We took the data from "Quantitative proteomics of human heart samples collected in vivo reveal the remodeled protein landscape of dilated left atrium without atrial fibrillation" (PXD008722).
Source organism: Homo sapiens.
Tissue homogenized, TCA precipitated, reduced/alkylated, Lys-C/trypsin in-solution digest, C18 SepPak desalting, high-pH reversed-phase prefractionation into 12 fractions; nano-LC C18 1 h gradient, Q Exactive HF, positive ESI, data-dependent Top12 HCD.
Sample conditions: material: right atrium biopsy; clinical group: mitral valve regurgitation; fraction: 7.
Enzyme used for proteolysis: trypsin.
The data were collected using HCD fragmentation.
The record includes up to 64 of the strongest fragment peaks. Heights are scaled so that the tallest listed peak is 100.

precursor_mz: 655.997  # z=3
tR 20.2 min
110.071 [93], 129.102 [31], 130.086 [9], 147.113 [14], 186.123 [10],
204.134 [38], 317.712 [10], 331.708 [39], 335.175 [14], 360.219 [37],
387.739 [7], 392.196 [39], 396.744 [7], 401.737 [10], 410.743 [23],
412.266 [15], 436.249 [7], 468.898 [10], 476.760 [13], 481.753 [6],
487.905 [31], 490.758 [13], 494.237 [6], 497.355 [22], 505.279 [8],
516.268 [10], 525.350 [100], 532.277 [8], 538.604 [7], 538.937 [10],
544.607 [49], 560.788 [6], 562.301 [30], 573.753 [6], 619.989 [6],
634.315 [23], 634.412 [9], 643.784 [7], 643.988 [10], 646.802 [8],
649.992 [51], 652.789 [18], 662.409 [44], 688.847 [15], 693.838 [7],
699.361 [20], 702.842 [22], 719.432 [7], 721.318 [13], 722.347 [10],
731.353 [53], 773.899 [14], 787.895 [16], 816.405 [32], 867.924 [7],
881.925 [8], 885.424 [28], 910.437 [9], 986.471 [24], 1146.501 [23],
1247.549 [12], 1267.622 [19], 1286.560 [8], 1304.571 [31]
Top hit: RALALHGTC[+57.0215]TGEHGIGMGK (99%)
Mods: carbamidomethylation on C9
Explained intensity: 83%
Bonds covered: 14 of 18
From protein: Probable D-lactate dehydrogenase, mitochondrial (LDHD, Q86WU2)
Taxon: Homo sapiens
Measured neutral mass: 1964.969 Da
Residues whose order the peaks leave open: R1-A4, G11-E12
Interpreted peaks: imm H 110.071, y_1-H2O 129.102, y_1-NH3 130.086, y_1 147.113, y_2-H2O 186.123, y_2 204.134, b_6(2+) 331.708, y_3 335.175, b_7(2+) 360.219, y_4 392.196, b_8-H2O(2+) 401.737, b_8(2+) 410.743, b_4 412.266, b_9-H2O(2+) 481.753, b_9(2+) 490.758, a_5 497.355, y_5 505.279, b_5 525.350, b_10-H2O(2+) 532.277, b_11-H2O(2+) 560.788, y_6 562.301, y_11(2+) 573.753, b_12(2+) 634.315, a_6 634.412, y_13-H2O(2+) 643.784, precursor-H2O(3+) 649.992, y_13(2+) 652.789, b_6 662.409, b_13-H2O(2+) 693.838, y_7 699.361, b_13(2+) 702.842, b_7 719.432, y_14(2+) 721.318, b_14-H2O(2+) 722.347, b_14(2+) 731.353, b_15(2+) 787.895, b_16(2+) 816.405, b_17(2+) 881.925, y_9 885.424, b_18(2+) 910.437, y_10 986.471, y_11 1146.501, y_12 1247.549, b_12 1267.622, y_13-H2O 1286.560, y_13 1304.571